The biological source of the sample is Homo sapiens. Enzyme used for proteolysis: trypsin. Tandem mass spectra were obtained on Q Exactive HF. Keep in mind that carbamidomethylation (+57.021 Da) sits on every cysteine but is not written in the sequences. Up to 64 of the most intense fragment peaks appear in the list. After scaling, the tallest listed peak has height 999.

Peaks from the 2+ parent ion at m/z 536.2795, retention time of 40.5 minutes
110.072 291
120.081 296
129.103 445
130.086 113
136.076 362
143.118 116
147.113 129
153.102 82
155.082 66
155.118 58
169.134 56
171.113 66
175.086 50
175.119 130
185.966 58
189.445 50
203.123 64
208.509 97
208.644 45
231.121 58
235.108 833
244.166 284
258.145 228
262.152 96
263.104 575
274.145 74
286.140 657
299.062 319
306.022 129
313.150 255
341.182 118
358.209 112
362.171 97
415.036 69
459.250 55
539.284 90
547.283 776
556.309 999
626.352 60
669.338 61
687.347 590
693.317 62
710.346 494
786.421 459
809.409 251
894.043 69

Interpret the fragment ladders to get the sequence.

The precursor ion (m/z 536.2795, charge 2+) has a neutral mass of 1070.544 Da.

Beginning at water plus a proton (19.018), read the y ions from the C-terminus:
y1 147.113: +128.095 = K
y2 244.166: +97.053 = P
y3 358.209: +114.043 = N
y4 459.250: +101.041 = T
y5 556.309: +97.059 = P
y6 687.347: +131.038 = M
y7 786.421: +99.074 = V
How far from the last y ion to MH+? 285.13 = a gap that could be E + R, or V + W

Sequence with mass gaps: <gap 285.13>VMPTNPK.

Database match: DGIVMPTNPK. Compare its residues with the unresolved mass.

285.13: DGI, 285.132 by calculation
The peptide's calculated mass is 1070.543 Da.

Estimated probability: 99%
Peak identities:
* 129.10 = y1-H2O+
* 130.09 = y1-NH3+
* 147.11 = y1+
* 244.17 = y2+
* 258.15 = a3+
* 286.14 = b3+
* 313.15 = int. PTN
* 341.18 = y3-NH3+
* 358.21 = y3+
* 459.25 = y4+
* 539.28 = y5-NH3+
* 556.31 = y5+
* 669.34 = y6-H2O+
* 687.35 = y6+
* 786.42 = y7+